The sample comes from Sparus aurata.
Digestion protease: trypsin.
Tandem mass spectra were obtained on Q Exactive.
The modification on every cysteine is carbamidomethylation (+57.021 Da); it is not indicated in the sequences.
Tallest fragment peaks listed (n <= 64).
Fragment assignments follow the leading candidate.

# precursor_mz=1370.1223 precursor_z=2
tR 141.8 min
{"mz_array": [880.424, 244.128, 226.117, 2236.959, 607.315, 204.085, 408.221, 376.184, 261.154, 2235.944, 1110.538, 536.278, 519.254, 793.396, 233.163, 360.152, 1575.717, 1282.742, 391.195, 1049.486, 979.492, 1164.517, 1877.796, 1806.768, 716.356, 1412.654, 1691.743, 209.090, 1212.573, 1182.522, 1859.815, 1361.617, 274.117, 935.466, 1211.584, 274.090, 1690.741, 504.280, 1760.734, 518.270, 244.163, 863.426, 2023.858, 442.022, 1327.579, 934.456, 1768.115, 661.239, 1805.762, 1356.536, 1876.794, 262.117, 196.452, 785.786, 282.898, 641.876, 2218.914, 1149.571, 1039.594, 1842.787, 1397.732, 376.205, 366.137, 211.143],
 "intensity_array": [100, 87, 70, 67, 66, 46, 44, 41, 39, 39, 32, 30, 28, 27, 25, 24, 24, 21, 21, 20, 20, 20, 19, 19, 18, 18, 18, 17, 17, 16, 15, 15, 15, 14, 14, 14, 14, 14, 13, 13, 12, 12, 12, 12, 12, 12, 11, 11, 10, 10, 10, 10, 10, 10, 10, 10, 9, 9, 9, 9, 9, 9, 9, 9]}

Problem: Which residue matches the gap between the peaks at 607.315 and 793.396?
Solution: Observed 186.081, residue mass 186.079, matched to tryptophan (W).

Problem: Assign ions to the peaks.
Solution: [(261.15, "y2+"), (408.22, "y3+"), (536.28, "y4+"), (607.32, "y5+"), (793.40, "y6+"), (880.42, "y7+"), (979.49, "y8+"), (1110.54, "y9+"), (1211.58, "y10+"), (1412.65, "y12+"), (1575.72, "y13+"), (1690.74, "y14+"), (1805.76, "y15+"), (1876.79, "y16+"), (2023.86, "y17+"), (2235.94, "y19+"), (1182.52, "y20++"), (376.18, "b3+"), (504.28, "b4+"), (716.36, "b6+"), (863.43, "b7+"), (934.46, "b8+"), (1049.49, "b9+"), (1164.52, "b10+"), (1327.58, "b11+"), (1760.73, "b15+"), (1859.82, "b16+"), (244.13, "y2-NH3+"), (391.20, "y3-NH3+"), (518.27, "y4-H2O+"), (519.25, "y4-NH3+"), (2218.91, "y19-NH3+"), (1842.79, "b16-NH3+"), (233.16, "a2+"), (1361.62, "precursor-NH3++"), (262.12, "int FN"), (274.12, "int SW"), (360.15, "int PDF"), (661.24, "int PDFADD"), (1691.74, "y14+ M+1"), (1806.77, "y15+ M+1"), (1877.80, "y16+ M+1"), (2236.96, "y19+ M+1")]

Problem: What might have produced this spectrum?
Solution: {"IFDKPDFADDYSNTMVSWAQFNK": "99%"}

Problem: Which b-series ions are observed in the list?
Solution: b3, b4, b6, b7, b8, b9, b10, b11, b15 and b16.

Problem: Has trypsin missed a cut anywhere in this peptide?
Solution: No missed sites.

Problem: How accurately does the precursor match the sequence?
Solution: By calculation the m/z is 1370.1234, which means an error of -0.8 ppm.